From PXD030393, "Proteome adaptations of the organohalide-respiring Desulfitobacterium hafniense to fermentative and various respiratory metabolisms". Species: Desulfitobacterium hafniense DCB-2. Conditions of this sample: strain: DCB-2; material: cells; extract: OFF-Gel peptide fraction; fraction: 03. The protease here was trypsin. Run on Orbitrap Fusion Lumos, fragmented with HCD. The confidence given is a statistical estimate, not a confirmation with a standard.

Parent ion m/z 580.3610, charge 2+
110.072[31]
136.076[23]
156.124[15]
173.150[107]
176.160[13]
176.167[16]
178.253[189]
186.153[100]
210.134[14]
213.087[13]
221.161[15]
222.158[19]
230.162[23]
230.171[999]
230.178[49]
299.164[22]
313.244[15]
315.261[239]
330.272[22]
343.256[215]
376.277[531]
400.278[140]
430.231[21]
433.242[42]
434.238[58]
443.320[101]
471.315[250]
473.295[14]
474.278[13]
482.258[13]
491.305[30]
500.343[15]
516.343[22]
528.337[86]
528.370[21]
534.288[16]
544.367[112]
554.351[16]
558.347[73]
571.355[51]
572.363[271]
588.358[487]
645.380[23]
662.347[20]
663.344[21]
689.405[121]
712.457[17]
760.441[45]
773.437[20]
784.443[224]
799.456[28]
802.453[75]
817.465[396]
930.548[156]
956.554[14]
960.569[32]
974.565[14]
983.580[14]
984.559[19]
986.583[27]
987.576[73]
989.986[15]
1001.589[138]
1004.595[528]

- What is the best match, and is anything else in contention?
  [+229.1629]-IGATPDK[+229.1629] (0.99)

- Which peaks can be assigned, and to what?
  376.277 [y1] | 491.305 [y2] | 588.358 [y3] | 689.405 [y4] | 760.441 [y5] | 817.465 [y6] | 343.256 [b1] | 400.278 [b2] | 471.315 [b3] | 572.363 [b4] | 784.443 [b6] | 473.295 [y2-H2O] | 474.278 [y2-NH3] | 799.456 [y6-H2O] | 554.351 [b4-H2O] | 315.261 [a1] | 443.320 [a3] | 544.367 [a4] | 571.355 [precursor-H2O²⁺] | 213.087 [int. PD] | 230.171 [intact tag]

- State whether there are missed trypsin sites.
  Missed cleavages: none.

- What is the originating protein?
  Uncharacterized protein (Dhaf_0247, B8G0P6), residues 119 to 125.

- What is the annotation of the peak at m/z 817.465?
  m/z 817.465: y6, the last 6 residues (GATPDK), charge 1+.

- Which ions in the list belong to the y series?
  y1, y2, y3, y4, y5 and y6.